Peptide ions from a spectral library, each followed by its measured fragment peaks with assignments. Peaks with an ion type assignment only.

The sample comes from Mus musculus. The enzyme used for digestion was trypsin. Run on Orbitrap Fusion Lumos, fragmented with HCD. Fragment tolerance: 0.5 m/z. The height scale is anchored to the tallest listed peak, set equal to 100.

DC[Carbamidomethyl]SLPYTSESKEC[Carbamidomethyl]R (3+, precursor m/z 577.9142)
- 996.36 (6) [y8]
- 896.42 (4) [y7 13C]
- 895.30 (9) [y7]
- 728.99 (16) [y12^2+]
- 685.38 (13) [y11^2+]
- 679.32 (5) [y5]
- 628.95 (100) [y10^2+]
- 620.01 (12) [y10-H2O^2+]
- 580.21 (6) [y9^2+]
- 498.83 (7) [y8^2+]
- 458.10 (4) [b4-H2O]
- 419.51 (9) [b7^2+ or y10^3+]
- 363.09 (8) [b3]
- 345.09 (9) [b3-H2O]
- 276.09 (10) [b2]
- 248.07 (9) [a2]
- 136.09 (5) [imm(Y)]
Certainty: high, 99%

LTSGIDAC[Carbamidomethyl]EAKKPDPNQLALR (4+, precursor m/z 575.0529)
- 913.34 (22) [y16^2+ or b17^2+]
- 856.12 (20) [y15^2+]
- 849.41 (6) [b16^2+]
- 820.52 (21) [y14^2+]
- 818.47 (8) [b8]
- 812.36 (13) [y7 13C]
- 811.42 (27) [y7]
- 740.66 (23) [y13^2+]
- 728.87 (29) [y20^3+]
- 695.33 (100) [y19^3+]
- 676.00 (12) [y12^2+]
- 666.23 (37) [y18^3+]
- 647.25 (19) [y17^3+ or b18^3+]
- 609.55 (35) [y16^3+ or b17^3+]
- 570.81 (9) [precursor-H2O^4+]
- 494.12 (7) [y13^3+]
- 406.37 (18) [y7^2+]
- 359.18 (9) [y3 or b4]
- 215.15 (24) [b2]
- 187.14 (25) [a2]
Certainty: high, 99%